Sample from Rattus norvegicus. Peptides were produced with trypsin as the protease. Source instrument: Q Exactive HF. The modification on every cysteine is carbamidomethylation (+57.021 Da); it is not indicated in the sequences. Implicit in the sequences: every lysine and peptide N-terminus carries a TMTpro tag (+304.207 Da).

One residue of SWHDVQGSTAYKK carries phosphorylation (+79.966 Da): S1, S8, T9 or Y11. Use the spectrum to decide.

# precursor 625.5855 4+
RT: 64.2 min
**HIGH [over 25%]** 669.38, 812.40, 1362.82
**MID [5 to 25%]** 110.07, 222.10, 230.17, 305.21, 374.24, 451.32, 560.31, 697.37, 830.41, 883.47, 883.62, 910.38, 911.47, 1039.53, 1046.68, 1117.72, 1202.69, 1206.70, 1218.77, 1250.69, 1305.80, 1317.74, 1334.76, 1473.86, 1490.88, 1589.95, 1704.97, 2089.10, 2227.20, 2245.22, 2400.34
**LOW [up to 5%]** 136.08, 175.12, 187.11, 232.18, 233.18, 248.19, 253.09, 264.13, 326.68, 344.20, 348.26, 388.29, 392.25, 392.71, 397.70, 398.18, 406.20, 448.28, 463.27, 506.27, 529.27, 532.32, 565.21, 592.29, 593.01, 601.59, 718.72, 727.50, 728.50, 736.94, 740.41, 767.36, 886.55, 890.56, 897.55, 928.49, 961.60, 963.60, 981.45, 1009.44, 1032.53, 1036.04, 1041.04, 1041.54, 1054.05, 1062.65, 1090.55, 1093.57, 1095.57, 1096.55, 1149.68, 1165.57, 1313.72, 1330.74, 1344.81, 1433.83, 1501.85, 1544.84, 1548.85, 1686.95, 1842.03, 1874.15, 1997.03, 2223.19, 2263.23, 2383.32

ion(s): b_4 at 910.38, y_7 at 1362.82 and y_8 at 1490.88 | fits: S1 | does not fit: S8. Agreement with b_4 at 910.38, y_7 at 1362.82 and y_8 at 1490.88 is found for S1 but not for T9. The assignment to S1 agrees with b_4 at 910.38, y_7 at 1362.82 and y_8 at 1490.88, while the assignment to Y11 does not. The modified site is S1, giving S[Phospho]WHDVQGSTAYKK.

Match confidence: 0.99
Explained peaks:
| m/z | ion |
|---|---|
| 812.40 | b_4-98 |
| 1362.82 | y_7 |
| 1490.88 | y_8 |
| 697.37 | b_3-98 |
| 110.07 | imm H |
| 911.47 | b_5-98 |
| 910.38 | b_4 |
| 560.31 | b_2-98 |
| 451.32 | y_1 |
| 1473.86 | y_8-17 |
| 1039.53 | b_6-98 |
| 1589.95 | y_9 |
| 1305.80 | y_6 |
| 1046.68 | y_3 |
| 1117.72 | y_4 |
| 1704.97 | y_10 |
| 1218.77 | y_5 |
| 883.62 | y_2 |
| 305.21 | cleaved tag |
| 981.45 | a_5 |
| 253.09 | internal HD |
| 1096.55 | b_7-98 |
| 767.36 | a_3 |
| 1009.44 | b_5 |
| 398.18 | b_3(2+) |
| 736.94 | y_8-18(2+) |
| 1842.03 | y_11 |
| 1344.81 | y_7-18 |
| 136.08 | imm Y |
| 592.29 | b_8-98(2+) |